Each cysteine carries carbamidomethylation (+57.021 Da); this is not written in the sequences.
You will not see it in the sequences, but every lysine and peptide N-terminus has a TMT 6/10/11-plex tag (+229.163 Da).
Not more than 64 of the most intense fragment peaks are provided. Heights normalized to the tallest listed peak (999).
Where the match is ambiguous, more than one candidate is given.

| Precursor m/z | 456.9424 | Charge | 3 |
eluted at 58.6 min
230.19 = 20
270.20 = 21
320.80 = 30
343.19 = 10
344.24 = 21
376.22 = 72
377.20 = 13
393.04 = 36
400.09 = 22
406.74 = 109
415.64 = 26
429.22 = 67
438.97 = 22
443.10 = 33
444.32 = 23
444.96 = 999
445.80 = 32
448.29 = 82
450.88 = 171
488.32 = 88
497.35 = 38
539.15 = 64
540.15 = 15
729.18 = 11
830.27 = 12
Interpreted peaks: 376.22 -> y1 +K | 539.15 -> y2 +Y | 270.20 -> y2^2+ | 320.80 -> y3^2+ +T | 343.19 -> b1 +L | 729.18 -> b5 | 830.27 -> b6 +T | 415.64 -> b6^2+ | 497.35 -> b7^2+ +Y | 448.29 -> y6-H2O^2+ | 406.74 -> b6-H2O^2+ | 488.32 -> b7-H2O^2+ | 450.88 -> precursor-H2O^3+ | 377.20 -> y1 iso1 | 540.15 -> y2 iso1
Proposed peptide: LLDASTYK (prob. 0.95)
Modified residues: only the fixed ones
Chemical formula: C57[13C]8H107N11[15N]2O18
Error: -0.9 ppm
From protein: Phosphomevalonate kinase (Pmvk, Q9D1G2)
Protein positions: 62-69
Protein's organism: Mus musculus
Measured neutral mass: 1367.805 Da

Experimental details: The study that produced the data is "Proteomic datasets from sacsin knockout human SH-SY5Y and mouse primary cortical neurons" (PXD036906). The specimen is from Mus musculus. For digestion, trypsin was used. Precursors were fragmented using CID. Fragments were measured at unit resolution, so match them within 0.5 m/z.